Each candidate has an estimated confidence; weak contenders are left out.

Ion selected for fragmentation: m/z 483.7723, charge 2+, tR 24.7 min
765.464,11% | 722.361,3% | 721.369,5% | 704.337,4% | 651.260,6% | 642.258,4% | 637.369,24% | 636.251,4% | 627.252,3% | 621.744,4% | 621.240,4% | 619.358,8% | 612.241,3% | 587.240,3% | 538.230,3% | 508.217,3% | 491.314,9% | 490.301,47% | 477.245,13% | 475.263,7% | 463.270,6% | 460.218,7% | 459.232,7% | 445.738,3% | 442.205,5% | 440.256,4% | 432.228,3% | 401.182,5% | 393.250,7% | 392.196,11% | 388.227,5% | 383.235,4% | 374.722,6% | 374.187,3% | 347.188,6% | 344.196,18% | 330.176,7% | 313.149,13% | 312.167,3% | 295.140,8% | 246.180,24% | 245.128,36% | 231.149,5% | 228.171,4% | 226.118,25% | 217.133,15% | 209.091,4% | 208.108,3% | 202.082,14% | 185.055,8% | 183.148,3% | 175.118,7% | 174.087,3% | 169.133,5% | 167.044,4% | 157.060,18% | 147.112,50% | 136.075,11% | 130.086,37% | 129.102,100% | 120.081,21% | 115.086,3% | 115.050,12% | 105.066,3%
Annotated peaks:
* 147.112 = y1
* 246.180 = y2
* 393.250 = y3
* 490.301 = y4
* 637.369 = y5
* 765.464 = y6
* 383.235 = y6(2+)
* 440.256 = y7(2+)
* 202.082 = b2
* 330.176 = b3
* 477.245 = b4
* 721.369 = b6
* 129.102 = y1-H2O
* 130.086 = y1-NH3
* 228.171 = y2-H2O
* 374.722 = y6-NH3(2+)
* 185.055 = b2-NH3
* 312.167 = b3-H2O
* 313.149 = b3-NH3
* 459.232 = b4-H2O
* 460.218 = b4-NH3
* 704.337 = b6-NH3
* 174.087 = a2
* 475.263 = p-NH3(2+)
* 217.133 = int FP-CO
* 245.128 = int FP
* 344.196 = int PFV
* 392.196 = int FPF
* 120.081 = immonium F
Candidate: SNKFPFVK 99%
Mods: none
Monoisotopic mass: 965.5335 Da
Source protein: Plasma protease C1 inhibitor isoform X1 (LOC106609962, A0ABM3F5N5)
Residues: 420-427
Protein's organism: Salmo salar
Precursor neutral mass: 965.530 Da
Order not fixed by the main ion series: none

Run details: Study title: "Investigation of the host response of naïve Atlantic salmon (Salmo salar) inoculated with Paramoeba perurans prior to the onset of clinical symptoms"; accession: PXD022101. organism=Salmo salar. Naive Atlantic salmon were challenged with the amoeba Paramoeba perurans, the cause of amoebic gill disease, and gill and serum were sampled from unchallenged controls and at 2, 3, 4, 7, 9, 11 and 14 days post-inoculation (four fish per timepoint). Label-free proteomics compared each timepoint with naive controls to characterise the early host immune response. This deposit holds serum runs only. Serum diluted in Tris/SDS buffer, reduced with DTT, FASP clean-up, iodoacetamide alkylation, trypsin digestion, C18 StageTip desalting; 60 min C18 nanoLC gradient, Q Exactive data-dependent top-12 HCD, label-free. Sample conditions: material: blood serum. The enzyme used for digestion was trypsin. Tandem mass spectra were obtained on Q Exactive by means of HCD fragmentation.